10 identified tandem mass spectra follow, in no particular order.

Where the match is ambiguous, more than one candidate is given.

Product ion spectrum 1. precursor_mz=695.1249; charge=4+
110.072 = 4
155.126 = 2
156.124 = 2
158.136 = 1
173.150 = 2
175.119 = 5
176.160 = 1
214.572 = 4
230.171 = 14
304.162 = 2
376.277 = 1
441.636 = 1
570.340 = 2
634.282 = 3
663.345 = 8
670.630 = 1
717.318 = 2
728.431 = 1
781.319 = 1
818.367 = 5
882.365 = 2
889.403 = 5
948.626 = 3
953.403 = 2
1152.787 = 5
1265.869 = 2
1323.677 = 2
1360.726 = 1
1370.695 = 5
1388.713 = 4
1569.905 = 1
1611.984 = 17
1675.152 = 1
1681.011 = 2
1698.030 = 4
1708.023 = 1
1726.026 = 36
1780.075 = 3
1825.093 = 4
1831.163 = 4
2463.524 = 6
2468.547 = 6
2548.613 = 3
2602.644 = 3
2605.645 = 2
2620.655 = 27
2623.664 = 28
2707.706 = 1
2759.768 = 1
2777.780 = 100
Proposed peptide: (+229.16)-K(+229.16)K(+229.16)AHLGSSDNVATM(+15.99)SNEER (near certain)
Peak labels:
| m/z | ion |
|---|---|
| 175.119 | y1 |
| 304.162 | y2 |
| 634.282 | y5 |
| 781.319 | y6 |
| 882.365 | y7 |
| 953.403 | y8 |
| 1152.787 | b4 |
| 1265.869 | b5 |
| 441.636 | b6^3 |
| 1611.984 | b9 |
| 1726.026 | b10 |
| 1825.093 | b11 |
| 717.318 | y6-CH4SO |
| 818.367 | y7-CH4SO |
| 889.403 | y8-CH4SO |
| 1708.023 | b10-H2O |
| 1698.030 | a10 |
| 110.072 | immonium H |
| 230.171 | intact tag |

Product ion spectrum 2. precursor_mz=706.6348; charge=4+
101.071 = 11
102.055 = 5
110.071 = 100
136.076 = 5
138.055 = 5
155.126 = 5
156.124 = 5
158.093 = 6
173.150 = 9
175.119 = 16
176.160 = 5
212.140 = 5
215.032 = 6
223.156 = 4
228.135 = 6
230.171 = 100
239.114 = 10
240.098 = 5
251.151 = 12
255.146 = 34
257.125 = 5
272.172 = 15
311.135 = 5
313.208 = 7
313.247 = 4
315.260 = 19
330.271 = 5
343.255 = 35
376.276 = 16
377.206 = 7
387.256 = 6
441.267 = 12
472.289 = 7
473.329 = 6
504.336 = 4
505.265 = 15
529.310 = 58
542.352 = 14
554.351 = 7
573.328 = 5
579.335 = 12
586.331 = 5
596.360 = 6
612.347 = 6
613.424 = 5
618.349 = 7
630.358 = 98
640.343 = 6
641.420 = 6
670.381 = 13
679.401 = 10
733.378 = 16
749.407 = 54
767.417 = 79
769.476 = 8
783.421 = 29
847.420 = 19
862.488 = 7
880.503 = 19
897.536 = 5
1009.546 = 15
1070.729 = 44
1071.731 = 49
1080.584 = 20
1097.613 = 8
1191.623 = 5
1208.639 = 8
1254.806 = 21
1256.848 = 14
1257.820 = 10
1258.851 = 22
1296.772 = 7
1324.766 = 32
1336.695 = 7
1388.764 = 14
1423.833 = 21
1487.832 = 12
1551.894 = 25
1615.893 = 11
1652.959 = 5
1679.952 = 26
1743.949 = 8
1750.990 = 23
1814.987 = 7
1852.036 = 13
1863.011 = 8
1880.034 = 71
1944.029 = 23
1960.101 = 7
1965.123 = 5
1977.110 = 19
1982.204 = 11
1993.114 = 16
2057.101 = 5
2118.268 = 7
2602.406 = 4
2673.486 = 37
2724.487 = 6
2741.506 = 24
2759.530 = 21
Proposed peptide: (+229.16)-M(+15.99)QLDNPSK(+229.16)VQQAELHTGSLPR (near certain)
Peak labels:
| m/z | ion |
|---|---|
| 175.119 | y1 |
| 272.172 | y2 |
| 472.289 | y4 |
| 529.310 | y5 |
| 630.358 | y6 |
| 767.417 | y7 |
| 880.503 | y8 |
| 1009.546 | y9 |
| 1080.584 | y10 |
| 1208.639 | y11 |
| 1336.695 | y12 |
| 1977.110 | y16 |
| 377.206 | b1 |
| 505.265 | b2 |
| 618.349 | b3 |
| 733.378 | b4 |
| 847.420 | b5 |
| 1388.764 | b8 |
| 1487.832 | b9 |
| 1615.893 | b10 |
| 1743.949 | b11 |
| 1814.987 | b12 |
| 1944.029 | b13 |
| 2057.101 | b14 |
| 158.093 | y1-NH3 |
| 255.146 | y2-NH3 |
| 228.135 | y4-NH3^2 |
| 612.347 | y6-H2O |
| 749.407 | y7-H2O |
| 862.488 | y8-H2O |
| 1191.623 | y11-NH3 |
| 1960.101 | y16-NH3 |
| 441.267 | b2-CH4SO |
| 554.351 | b3-CH4SO |
| 783.421 | b5-CH4SO |
| 1324.766 | b8-CH4SO |
| 1423.833 | b9-CH4SO |
| 1551.894 | b10-CH4SO |
| 1679.952 | b11-CH4SO |
| 1750.990 | b12-CH4SO |
| 1880.034 | b13-CH4SO |
| 1993.114 | b14-CH4SO |
| 223.156 | internal-LH-CO |
| 239.114 | internal-HT |
| 251.151 | internal-LH |
| 257.125 | internal-QQ |
| 542.352 | internal-PSK(+229.16) |
| 641.420 | internal-PSK(+229.16)V |
| 769.476 | internal-PSK(+229.16)VQ |
| 897.536 | internal-PSK(+229.16)VQQ |
| 101.071 | immonium Q |
| 102.055 | immonium E |
| 110.071 | immonium H |
| 230.171 | intact tag |

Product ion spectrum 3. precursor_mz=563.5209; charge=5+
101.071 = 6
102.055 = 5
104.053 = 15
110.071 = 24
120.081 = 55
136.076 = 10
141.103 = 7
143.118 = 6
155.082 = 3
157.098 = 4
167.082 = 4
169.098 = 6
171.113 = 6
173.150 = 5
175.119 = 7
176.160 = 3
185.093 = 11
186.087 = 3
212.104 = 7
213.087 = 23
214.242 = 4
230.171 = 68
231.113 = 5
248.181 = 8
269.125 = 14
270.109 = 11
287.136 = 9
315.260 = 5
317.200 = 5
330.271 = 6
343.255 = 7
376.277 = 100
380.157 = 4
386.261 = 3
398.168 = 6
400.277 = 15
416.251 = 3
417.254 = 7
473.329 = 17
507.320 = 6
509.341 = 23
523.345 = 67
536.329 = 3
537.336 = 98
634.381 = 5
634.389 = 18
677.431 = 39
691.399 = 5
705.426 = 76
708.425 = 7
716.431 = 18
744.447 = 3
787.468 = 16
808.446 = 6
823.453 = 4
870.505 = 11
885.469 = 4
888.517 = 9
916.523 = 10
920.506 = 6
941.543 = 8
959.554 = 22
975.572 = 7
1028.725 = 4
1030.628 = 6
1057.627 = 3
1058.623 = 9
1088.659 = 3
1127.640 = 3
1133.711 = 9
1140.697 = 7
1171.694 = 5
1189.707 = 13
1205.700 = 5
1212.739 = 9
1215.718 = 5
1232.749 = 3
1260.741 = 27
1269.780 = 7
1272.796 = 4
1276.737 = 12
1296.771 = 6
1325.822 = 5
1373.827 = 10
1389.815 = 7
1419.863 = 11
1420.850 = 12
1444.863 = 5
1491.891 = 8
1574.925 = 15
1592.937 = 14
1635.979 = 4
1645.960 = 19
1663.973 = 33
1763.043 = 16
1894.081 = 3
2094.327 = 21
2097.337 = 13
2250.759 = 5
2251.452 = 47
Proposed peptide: (+229.16)-IGHPAPNFK(+229.16)ATAVMPDGQFK(+229.16) (near certain)
Peak labels:
| m/z | ion |
|---|---|
| 376.277 | y1 |
| 523.345 | y2 |
| 708.425 | y4 |
| 823.453 | y5 |
| 920.506 | y6 |
| 343.255 | b1 |
| 400.277 | b2 |
| 537.336 | b3 |
| 634.389 | b4 |
| 705.426 | b5 |
| 916.523 | b7 |
| 1420.850 | b9 |
| 1491.891 | b10 |
| 1592.937 | b11 |
| 1663.973 | b12 |
| 1763.043 | b13 |
| 1894.081 | b14 |
| 634.381 | y3-NH3 |
| 691.399 | y4-NH3 |
| 1574.925 | b11-H2O |
| 1645.960 | b12-H2O |
| 315.260 | a1 |
| 509.341 | a3 |
| 677.431 | a5 |
| 1635.979 | a12 |
| 141.103 | internal-PA-CO |
| 143.118 | internal-AV-CO |
| 169.098 | internal-PA |
| 171.113 | internal-AV |
| 185.093 | internal-PD-CO |
| 186.087 | internal-GQ |
| 212.104 | internal-PN |
| 213.087 | internal-PD |
| 270.109 | internal-PDG |
| 398.168 | internal-PDGQ |
| 716.431 | internal-PNFK(+229.16) |
| 787.468 | internal-PNFK(+229.16)A |
| 888.517 | internal-PNFK(+229.16)AT |
| 101.071 | immonium Q |
| 104.053 | immonium M |
| 110.071 | immonium H |
| 120.081 | immonium F |
| 230.171 | intact tag |

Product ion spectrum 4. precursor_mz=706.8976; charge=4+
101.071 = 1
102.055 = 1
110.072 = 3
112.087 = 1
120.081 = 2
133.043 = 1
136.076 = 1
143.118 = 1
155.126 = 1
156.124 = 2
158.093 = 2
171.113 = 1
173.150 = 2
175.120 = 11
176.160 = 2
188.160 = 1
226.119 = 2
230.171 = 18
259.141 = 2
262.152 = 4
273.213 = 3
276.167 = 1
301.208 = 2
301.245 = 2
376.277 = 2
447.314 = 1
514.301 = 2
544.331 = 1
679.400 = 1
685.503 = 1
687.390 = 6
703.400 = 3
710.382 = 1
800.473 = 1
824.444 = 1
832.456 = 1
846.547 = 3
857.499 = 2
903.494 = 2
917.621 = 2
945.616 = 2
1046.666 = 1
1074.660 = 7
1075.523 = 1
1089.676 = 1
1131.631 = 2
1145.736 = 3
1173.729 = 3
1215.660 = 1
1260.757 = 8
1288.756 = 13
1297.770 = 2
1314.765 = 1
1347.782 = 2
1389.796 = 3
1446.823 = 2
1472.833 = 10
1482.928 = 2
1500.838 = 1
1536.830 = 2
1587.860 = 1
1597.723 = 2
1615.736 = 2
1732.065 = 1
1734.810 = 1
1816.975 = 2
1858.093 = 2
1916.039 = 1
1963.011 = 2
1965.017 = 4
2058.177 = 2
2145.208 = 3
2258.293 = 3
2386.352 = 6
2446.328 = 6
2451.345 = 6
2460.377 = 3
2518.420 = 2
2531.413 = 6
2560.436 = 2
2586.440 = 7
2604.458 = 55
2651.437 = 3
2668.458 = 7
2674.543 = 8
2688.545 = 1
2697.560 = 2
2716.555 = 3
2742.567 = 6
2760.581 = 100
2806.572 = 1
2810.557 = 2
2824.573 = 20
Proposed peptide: (+229.16)-ASTK(+229.16)VEVDM(+15.99)EK(+229.16)AESLQVTR (near certain)
Peak labels:
| m/z | ion |
|---|---|
| 175.120 | y1 |
| 276.167 | y2 |
| 832.456 | y7 |
| 903.494 | y8 |
| 1260.757 | y9 |
| 1389.796 | y10 |
| 1536.830 | y11 |
| 301.208 | b1 |
| 846.547 | b4 |
| 945.616 | b5 |
| 1074.660 | b6 |
| 1173.729 | b7 |
| 1288.756 | b8 |
| 158.093 | y1-NH3 |
| 259.141 | y2-NH3 |
| 1472.833 | y11-CH4SO |
| 1587.860 | y12-CH4SO |
| 2460.377 | y18-CH4SO |
| 1500.838 | b10-CH4SO |
| 1858.093 | b11-CH4SO |
| 2058.177 | b13-CH4SO |
| 2145.208 | b14-CH4SO |
| 2258.293 | b15-CH4SO |
| 2386.352 | b16-CH4SO |
| 2531.413 | b17-H2O |
| 273.213 | a1 |
| 917.621 | a5 |
| 1046.666 | a6 |
| 1145.736 | a7 |
| 2824.573 | precursor |
| 101.071 | immonium Q |
| 102.055 | immonium E |
| 112.087 | immonium R-NH3 |
| 230.171 | intact tag |

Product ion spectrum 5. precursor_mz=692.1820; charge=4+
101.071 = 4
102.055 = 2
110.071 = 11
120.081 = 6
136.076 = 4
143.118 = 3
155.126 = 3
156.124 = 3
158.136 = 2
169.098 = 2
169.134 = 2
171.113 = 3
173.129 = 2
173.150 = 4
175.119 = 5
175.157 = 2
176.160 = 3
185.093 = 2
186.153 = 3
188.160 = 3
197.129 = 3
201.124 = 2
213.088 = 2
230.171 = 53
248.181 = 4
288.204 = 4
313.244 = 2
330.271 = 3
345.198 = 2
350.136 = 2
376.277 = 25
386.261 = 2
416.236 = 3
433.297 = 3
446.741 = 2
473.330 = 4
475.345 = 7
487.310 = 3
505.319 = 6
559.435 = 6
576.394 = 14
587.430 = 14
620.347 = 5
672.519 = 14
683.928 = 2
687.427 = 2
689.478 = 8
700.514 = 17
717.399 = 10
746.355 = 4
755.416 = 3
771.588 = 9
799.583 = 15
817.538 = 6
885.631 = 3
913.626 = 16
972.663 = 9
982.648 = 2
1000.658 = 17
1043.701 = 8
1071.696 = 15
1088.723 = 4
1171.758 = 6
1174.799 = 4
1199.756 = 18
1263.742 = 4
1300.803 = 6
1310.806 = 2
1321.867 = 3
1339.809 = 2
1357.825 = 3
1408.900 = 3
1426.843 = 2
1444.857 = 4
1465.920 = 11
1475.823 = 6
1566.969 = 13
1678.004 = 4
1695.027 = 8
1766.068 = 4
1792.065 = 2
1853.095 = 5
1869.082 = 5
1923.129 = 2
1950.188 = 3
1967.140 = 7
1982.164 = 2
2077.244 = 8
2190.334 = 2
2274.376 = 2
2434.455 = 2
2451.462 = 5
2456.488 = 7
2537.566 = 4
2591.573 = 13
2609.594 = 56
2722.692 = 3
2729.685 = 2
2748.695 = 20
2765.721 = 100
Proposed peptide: (+229.16)-K(+229.16)IVNSAQTGSFK(+229.16)QLTVK(+229.16) (near certain)
Peak labels:
| m/z | ion |
|---|---|
| 376.277 | y1 |
| 475.345 | y2 |
| 576.394 | y3 |
| 689.478 | y4 |
| 817.538 | y5 |
| 1174.799 | y6 |
| 1321.867 | y7 |
| 1408.900 | y8 |
| 1465.920 | y9 |
| 1566.969 | y10 |
| 1695.027 | y11 |
| 1766.068 | y12 |
| 1853.095 | y13 |
| 1967.140 | y14 |
| 587.430 | b1 |
| 700.514 | b2 |
| 799.583 | b3 |
| 913.626 | b4 |
| 1000.658 | b5 |
| 1071.696 | b6 |
| 1199.756 | b7 |
| 1300.803 | b8 |
| 1357.825 | b9 |
| 1444.857 | b10 |
| 2077.244 | b13 |
| 2190.334 | b14 |
| 1678.004 | y11-NH3 |
| 982.648 | b5-H2O |
| 1339.809 | b9-H2O |
| 1426.843 | b10-H2O |
| 559.435 | a1 |
| 672.519 | a2 |
| 771.588 | a3 |
| 885.631 | a4 |
| 972.663 | a5 |
| 1043.701 | a6 |
| 1171.758 | a7 |
| 2765.721 | precursor |
| 101.071 | immonium Q |
| 120.081 | immonium F |
| 230.171 | intact tag |

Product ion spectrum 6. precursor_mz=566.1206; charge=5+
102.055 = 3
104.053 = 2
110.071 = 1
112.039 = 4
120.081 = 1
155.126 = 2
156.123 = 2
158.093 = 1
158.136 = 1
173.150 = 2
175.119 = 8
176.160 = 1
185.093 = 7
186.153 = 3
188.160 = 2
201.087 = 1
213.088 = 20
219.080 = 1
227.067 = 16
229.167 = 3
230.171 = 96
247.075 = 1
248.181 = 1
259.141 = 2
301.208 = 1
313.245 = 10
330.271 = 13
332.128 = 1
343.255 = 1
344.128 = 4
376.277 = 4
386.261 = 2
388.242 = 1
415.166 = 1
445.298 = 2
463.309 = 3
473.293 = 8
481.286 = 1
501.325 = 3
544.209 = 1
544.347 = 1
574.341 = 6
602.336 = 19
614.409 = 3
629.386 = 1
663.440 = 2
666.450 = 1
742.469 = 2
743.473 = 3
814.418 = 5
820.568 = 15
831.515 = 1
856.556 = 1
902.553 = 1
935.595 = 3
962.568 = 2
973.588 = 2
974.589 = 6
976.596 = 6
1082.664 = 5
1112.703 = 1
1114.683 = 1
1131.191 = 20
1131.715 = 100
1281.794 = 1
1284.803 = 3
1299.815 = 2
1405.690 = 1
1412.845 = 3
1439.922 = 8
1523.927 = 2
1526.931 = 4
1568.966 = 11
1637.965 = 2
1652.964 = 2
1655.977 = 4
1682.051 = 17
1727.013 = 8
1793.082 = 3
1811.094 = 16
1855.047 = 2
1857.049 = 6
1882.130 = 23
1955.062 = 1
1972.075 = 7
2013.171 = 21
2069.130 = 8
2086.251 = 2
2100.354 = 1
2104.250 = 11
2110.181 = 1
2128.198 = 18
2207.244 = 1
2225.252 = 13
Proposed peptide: (+42.01)-SDK(+229.16)PDMAEIEK(+229.16)FDK(+229.16)SK(+229.16) (near certain)
Peak labels:
| m/z | ion |
|---|---|
| 376.277 | y1 |
| 463.309 | y2 |
| 820.568 | y3 |
| 935.595 | y4 |
| 1082.664 | y5 |
| 1439.922 | y6 |
| 1568.966 | y7 |
| 1682.051 | y8 |
| 1811.094 | y9 |
| 1882.130 | y10 |
| 2013.171 | y11 |
| 2128.198 | y12 |
| 2225.252 | y13 |
| 602.336 | b3 |
| 814.418 | b5 |
| 445.298 | y2-H2O |
| 1793.082 | y9-H2O |
| 2110.181 | y12-H2O |
| 2207.244 | y13-H2O |
| 227.067 | b2-H2O |
| 102.055 | a1 |
| 574.341 | a3 |
| 332.128 | internal-MAE |
| 344.128 | internal-PDM |
| 415.166 | internal-PDMA |
| 544.209 | internal-PDMAE |
| 104.053 | immonium M |
| 120.081 | immonium F |
| 230.171 | intact tag |

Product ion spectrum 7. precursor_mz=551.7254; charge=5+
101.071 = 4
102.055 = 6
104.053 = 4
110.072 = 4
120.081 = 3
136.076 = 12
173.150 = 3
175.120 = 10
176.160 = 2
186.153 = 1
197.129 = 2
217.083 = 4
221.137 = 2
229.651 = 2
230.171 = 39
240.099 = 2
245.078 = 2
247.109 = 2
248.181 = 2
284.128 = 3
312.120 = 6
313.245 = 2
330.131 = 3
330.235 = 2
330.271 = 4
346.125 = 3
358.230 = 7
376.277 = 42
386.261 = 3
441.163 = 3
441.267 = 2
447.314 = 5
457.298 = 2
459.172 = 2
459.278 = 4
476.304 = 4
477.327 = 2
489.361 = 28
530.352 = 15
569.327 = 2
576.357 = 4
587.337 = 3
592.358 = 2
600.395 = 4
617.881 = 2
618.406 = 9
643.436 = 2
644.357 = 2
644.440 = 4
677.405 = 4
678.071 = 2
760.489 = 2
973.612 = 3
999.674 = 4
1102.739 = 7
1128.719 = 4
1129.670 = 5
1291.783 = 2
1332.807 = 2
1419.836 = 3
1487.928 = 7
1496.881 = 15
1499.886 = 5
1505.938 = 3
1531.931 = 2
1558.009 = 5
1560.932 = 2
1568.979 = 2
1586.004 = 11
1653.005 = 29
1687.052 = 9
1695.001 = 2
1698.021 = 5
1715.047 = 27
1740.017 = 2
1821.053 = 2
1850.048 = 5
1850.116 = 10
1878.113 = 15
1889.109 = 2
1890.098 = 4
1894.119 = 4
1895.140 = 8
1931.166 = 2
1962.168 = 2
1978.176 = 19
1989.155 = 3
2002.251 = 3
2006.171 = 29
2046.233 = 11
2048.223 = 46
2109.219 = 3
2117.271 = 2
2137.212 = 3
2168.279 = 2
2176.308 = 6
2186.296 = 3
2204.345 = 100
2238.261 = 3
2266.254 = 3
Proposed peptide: (+229.16)-QTQGQK(+229.16)VK(+229.16)EYQMELK(+229.16) (near certain)
Peak labels:
| m/z | ion |
|---|---|
| 376.277 | y1 |
| 489.361 | y2 |
| 618.406 | y3 |
| 2168.279 | y12 |
| 358.230 | b1 |
| 459.278 | b2 |
| 587.337 | b3 |
| 644.357 | b4 |
| 1129.670 | b6 |
| 1586.004 | b8 |
| 1715.047 | b9 |
| 1878.113 | b10 |
| 2006.171 | b11 |
| 2137.212 | b12 |
| 2266.254 | b13 |
| 600.395 | y3-H2O |
| 441.267 | b2-H2O |
| 569.327 | b3-H2O |
| 1568.979 | b8-NH3 |
| 1698.021 | b9-NH3 |
| 1989.155 | b11-NH3 |
| 330.235 | a1 |
| 1558.009 | a8 |
| 1687.052 | a9 |
| 1850.116 | a10 |
| 1978.176 | a11 |
| 2109.219 | a12 |
| 2238.261 | a13 |
| 101.071 | immonium Q |
| 102.055 | immonium E |
| 104.053 | immonium M |
| 136.076 | immonium Y |
| 230.171 | intact tag |

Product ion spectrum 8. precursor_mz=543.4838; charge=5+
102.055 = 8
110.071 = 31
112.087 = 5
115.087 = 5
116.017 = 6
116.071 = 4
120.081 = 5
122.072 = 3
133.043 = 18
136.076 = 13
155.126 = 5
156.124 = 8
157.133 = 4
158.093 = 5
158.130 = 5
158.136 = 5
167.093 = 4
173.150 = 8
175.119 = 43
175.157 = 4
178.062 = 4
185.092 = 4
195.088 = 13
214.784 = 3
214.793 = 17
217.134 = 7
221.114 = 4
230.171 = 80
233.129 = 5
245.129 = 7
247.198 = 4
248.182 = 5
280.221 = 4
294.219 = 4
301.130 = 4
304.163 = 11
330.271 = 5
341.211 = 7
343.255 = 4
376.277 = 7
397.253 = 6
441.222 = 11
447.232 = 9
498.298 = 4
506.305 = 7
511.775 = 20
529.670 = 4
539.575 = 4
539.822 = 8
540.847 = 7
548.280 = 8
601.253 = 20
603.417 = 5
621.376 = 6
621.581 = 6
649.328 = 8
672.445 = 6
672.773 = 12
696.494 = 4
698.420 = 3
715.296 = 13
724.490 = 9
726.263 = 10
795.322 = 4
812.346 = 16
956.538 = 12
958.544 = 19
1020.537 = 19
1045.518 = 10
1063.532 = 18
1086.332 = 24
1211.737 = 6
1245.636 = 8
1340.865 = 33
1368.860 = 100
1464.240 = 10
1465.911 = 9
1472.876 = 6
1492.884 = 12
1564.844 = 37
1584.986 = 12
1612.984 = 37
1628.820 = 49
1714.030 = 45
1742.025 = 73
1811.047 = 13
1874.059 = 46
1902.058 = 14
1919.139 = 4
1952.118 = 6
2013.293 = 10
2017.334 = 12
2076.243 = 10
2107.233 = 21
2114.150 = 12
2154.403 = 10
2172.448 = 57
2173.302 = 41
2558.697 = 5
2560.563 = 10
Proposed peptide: (+229.16)-K(+229.16)HTGEK(+229.16)PFEC(+57.02)PNC(+57.02)HER (near certain)
Peak labels:
| m/z | ion |
|---|---|
| 175.119 | y1 |
| 304.163 | y2 |
| 441.222 | y3 |
| 221.114 | y3^2 |
| 601.253 | y4 |
| 301.130 | y4^2 |
| 715.296 | y5 |
| 812.346 | y6 |
| 294.219 | b1^2 |
| 724.490 | b2 |
| 506.305 | b5^2 |
| 1368.860 | b6 |
| 1465.911 | b7 |
| 1612.984 | b8 |
| 1742.025 | b9 |
| 1902.058 | b10 |
| 158.093 | y1-NH3 |
| 795.322 | y6-NH3 |
| 696.494 | a2 |
| 1340.865 | a6 |
| 1584.986 | a8 |
| 1714.030 | a9 |
| 1874.059 | a10 |
| 102.055 | immonium E |
| 110.071 | immonium H |
| 112.087 | immonium R-NH3 |
| 120.081 | immonium F |
| 133.043 | immonium C(cam) |
| 230.171 | intact tag |

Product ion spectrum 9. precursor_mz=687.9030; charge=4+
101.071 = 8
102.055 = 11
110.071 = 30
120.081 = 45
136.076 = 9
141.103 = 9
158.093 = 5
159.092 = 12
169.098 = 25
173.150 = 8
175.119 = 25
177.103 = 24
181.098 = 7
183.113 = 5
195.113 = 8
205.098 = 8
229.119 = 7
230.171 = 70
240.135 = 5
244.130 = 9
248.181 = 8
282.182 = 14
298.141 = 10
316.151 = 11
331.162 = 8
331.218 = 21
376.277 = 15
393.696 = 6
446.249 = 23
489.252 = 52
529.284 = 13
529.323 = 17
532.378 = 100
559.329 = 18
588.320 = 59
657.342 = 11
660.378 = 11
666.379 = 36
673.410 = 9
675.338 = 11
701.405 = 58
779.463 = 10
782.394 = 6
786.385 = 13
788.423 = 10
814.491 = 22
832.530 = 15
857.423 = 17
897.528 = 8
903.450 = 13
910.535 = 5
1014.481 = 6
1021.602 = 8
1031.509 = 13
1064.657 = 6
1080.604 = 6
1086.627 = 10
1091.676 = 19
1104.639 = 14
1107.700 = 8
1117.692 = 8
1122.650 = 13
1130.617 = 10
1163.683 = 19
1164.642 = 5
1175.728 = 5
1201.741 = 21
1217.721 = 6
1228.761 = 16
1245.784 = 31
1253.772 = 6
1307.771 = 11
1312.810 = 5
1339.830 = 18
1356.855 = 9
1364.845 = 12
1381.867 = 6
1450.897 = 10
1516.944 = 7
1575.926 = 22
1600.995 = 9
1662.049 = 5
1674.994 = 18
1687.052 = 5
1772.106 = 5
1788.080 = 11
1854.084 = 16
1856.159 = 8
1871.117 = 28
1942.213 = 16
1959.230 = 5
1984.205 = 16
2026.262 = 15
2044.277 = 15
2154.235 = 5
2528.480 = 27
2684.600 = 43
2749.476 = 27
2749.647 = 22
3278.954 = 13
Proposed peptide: (+229.16)-GSDVIIM(+15.99)LVGNK(+229.16)TDLADK(+229.16)R (near certain)
Peak labels:
| m/z | ion |
|---|---|
| 175.119 | y1 |
| 532.378 | y2 |
| 1575.926 | y10 |
| 1674.994 | y11 |
| 1788.080 | y12 |
| 489.252 | b3 |
| 588.320 | b4 |
| 701.405 | b5 |
| 814.491 | b6 |
| 158.093 | y1-NH3 |
| 779.463 | y10-H2O^2 |
| 1871.117 | y13-CH4SO |
| 1984.205 | y14-CH4SO |
| 897.528 | b7-CH4SO |
| 1854.084 | b14-CH4SO |
| 673.410 | a5 |
| 230.171 | intact tag |

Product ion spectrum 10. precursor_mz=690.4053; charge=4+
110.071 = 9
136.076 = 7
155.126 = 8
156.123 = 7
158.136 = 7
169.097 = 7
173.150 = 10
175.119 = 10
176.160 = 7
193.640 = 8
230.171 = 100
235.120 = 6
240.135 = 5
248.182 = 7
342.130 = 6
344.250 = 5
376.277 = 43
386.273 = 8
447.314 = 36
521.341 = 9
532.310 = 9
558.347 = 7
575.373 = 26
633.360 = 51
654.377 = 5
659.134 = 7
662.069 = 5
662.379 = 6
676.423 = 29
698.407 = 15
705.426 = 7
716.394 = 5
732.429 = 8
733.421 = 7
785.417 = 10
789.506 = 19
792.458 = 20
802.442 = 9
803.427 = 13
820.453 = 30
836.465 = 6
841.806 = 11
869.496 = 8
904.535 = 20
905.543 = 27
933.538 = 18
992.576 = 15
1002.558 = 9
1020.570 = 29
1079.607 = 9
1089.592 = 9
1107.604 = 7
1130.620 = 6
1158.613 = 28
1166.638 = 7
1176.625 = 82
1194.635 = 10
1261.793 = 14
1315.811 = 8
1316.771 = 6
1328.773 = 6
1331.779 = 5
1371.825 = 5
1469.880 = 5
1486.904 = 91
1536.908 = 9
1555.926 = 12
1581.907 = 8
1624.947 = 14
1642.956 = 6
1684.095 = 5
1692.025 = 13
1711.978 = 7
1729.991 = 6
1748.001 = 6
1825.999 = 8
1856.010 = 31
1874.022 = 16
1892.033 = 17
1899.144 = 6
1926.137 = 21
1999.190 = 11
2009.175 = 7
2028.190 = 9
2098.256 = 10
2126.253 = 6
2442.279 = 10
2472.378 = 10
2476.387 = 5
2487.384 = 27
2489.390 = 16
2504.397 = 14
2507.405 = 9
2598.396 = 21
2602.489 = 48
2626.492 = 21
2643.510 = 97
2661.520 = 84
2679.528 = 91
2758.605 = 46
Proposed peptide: (+229.16)-GYWGNK(+229.16)IGK(+229.16)PHTVPC(+57.02)K(+229.16) (very likely)
Peak labels:
| m/z | ion |
|---|---|
| 376.277 | y1 |
| 633.360 | y3 |
| 732.429 | y4 |
| 1692.025 | b9 |
| 1926.137 | b11 |
| 2126.253 | b13 |
| 2009.175 | b12-H2O |
| 2098.256 | a13 |
| 2758.605 | precursor |
| 110.071 | immonium H |
| 136.076 | immonium Y |
| 230.171 | intact tag |

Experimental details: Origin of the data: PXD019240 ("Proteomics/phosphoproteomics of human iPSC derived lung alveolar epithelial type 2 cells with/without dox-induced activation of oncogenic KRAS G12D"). The origin of the sample is Homo sapiens. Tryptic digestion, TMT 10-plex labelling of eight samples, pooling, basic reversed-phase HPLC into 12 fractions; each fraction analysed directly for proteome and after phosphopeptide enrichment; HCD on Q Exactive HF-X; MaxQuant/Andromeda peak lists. Peptides were generated by digestion with trypsin. What were the spectra measured on? Q Exactive HF-X. Peaks come from MaxQuant's processed lists, in which most multiply charged fragments are given as 1+.